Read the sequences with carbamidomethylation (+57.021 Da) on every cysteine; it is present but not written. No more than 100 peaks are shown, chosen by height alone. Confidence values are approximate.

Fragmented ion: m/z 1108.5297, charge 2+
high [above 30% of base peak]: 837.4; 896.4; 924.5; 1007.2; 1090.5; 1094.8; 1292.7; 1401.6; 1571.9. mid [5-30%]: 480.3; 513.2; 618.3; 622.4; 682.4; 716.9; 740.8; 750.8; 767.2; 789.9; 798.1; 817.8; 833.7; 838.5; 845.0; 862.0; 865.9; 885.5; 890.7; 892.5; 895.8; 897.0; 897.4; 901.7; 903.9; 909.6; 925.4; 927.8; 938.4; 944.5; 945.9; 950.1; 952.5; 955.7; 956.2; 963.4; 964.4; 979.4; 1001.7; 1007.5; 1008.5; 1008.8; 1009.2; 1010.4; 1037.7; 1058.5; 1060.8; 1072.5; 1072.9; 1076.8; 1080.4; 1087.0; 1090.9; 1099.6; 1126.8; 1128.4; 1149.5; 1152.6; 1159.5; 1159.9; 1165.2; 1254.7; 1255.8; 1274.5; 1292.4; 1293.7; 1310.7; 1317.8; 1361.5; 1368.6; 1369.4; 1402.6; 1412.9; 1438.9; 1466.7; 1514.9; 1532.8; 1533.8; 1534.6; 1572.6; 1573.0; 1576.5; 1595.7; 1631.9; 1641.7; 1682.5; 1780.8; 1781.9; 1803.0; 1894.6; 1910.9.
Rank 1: ELATTEGLM[Oxidation]CGISSGASVFAAK
Match probability: 99%
Next best: nothing close
Modified residues: oxidation on M9
Matched intensity: 32%
Bond coverage: 12 of 21
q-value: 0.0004
From protein: Cysteine synthase (AB1Y20_004784, A0AB34IZ40)
Location: 301-322
Taxon: Prymnesium parvum
Residues the ladder does not order: E1-T4, T5-E6, G15-A16, S17-V18, F19-K22
Ion assignments:
y6 622.4
y9 837.4
y9 isotope 838.5
y18 2+ 901.7
y10 924.5
y10 isotope 925.4
b9-H2O 944.5
y11 1037.7
y12 1094.8
precursor-H2O 2+ 1099.6
y13 1254.7
y13 isotope 1255.8
b12 1292.7
b12 isotope 1293.7
y14 1401.6
y14 isotope 1402.6
b14 1466.7
y15 1514.9
y16 1571.9
b18 1780.8
b18 isotope 1781.9

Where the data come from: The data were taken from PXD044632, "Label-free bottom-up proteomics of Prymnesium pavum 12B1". The sample was taken from Prymnesium parvum. Sample details: strain: 12B1; material: lyophilized cell pellet; extract: tryptic peptides (urea/SDS lysate). Protein cleavage by trypsin. Precursors were fragmented using CID; instrument: Orbitrap Fusion. Fragments were measured at unit resolution, so match them within 0.5 m/z.